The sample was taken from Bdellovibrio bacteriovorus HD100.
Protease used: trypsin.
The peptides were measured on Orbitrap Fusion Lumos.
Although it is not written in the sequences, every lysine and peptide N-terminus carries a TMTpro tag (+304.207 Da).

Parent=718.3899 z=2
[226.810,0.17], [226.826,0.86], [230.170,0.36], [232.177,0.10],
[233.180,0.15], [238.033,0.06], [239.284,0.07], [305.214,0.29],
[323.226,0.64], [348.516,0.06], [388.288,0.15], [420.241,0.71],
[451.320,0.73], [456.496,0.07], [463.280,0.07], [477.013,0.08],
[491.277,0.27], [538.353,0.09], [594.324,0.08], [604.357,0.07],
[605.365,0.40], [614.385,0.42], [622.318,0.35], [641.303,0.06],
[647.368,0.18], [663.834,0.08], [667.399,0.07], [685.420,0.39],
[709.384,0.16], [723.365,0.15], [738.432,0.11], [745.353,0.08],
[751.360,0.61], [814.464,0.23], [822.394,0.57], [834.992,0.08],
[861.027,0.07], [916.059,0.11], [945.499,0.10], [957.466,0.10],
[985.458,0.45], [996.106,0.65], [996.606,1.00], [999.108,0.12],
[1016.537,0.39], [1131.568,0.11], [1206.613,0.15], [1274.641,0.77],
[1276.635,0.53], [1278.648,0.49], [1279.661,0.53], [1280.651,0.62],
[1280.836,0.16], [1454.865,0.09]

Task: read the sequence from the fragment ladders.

In neutral form, the 2+ precursor at m/z 718.3899 has a mass of 1434.765 Da.

From the C-terminus, the y series, with water plus one proton (19.018) as its origin:
y1 451.320: +432.302 = K(+304.21)
y2 614.385: +163.065 = Y
y3 685.420: +71.035 = A
y4 814.464: +129.044 = E
y5 945.499: +131.035 = M
y6 1016.537: +71.038 = A
Delta (MH+ - last y): 419.24 = D with the terminal +304.21

b ions in order from the N-terminus, measured from a proton (1.007):
b1 420.241: +419.234 = D with the terminal +304.21
b2 491.277: +71.036 = A
b3 622.318: +131.041 = M
b4 751.360: +129.042 = E
b5 822.394: +71.034 = A
b6 985.458: +163.064 = Y
What is left from the last b ion to MH+ less water: 432.30 = K(+304.21)

The peptide assignment is DAMEAYK, for which the calculated mass is 1434.767 Da.

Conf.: high
Peaks accounted for: 305.214 tag ion, 420.241 b1, 451.320 y1, 463.280 a2, 491.277 b2, 594.324 a3, 614.385 y2, 622.318 b3, 685.420 y3, 709.384 precursor-18(2+), 723.365 a4, 751.360 b4, 814.464 y4, 822.394 b5, 945.499 y5, 957.466 a6, 985.458 b6, 1016.537 y6